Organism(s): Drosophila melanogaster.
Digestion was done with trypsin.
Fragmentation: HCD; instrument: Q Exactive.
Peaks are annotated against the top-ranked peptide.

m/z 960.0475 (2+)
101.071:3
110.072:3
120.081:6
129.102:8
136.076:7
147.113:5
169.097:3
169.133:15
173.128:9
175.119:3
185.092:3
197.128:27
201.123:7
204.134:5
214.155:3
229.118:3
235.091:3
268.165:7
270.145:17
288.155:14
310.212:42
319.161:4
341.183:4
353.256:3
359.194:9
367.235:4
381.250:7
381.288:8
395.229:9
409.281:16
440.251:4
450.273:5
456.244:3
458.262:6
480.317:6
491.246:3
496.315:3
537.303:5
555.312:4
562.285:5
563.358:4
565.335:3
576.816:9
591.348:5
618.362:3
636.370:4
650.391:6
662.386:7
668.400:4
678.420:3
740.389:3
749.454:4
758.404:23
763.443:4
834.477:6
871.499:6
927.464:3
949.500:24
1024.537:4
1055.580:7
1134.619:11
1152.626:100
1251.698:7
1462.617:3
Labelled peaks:
ion	m/z
y1	147.113
y2	204.134
y3	319.161
y5	491.246
y6	562.285
y8	758.404
y9	871.499
y11	1055.580
y12	1152.626
y12(2+)	576.816
y13	1251.698
b3	288.155
b4	359.194
b5	456.244
b6	555.312
b7	668.400
y1-H2O	129.102
y8-H2O	740.389
y12-H2O	1134.619
b3-H2O	270.145
b4-H2O	341.183
b6-H2O	537.303
b7-H2O	650.391
b8-H2O	749.454
internal-AP	169.097
internal-PV-CO	169.133
internal-SI-CO	173.128
internal-PS	185.092
internal-PV	197.128
internal-SI	201.123
internal-APV	268.165
internal-PVL	310.212
internal-IAPV	381.250
internal-PPSL	395.229
internal-PVLV	409.281
internal-PVATA	440.251
internal-PSLPVA	565.335
internal-PPSLPV	591.348
Top hit: SSIAPVLVPPSLPVATAN(deam)GK
Estimated confidence: near certain
Theoretical neutral mass: 1918.0775 Da; Error: +1.5 ppm; Share of listed intensity explained: 76%; Bond coverage: 14 of 19; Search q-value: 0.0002; Protein: UpSET, isoform A (upSET, Q9VUB5); Location: 2544-2563; Observed mass: 1918.080 Da; Residues whose order the peaks leave open: S1-I3, P10-S11, P13-V14, T16-A17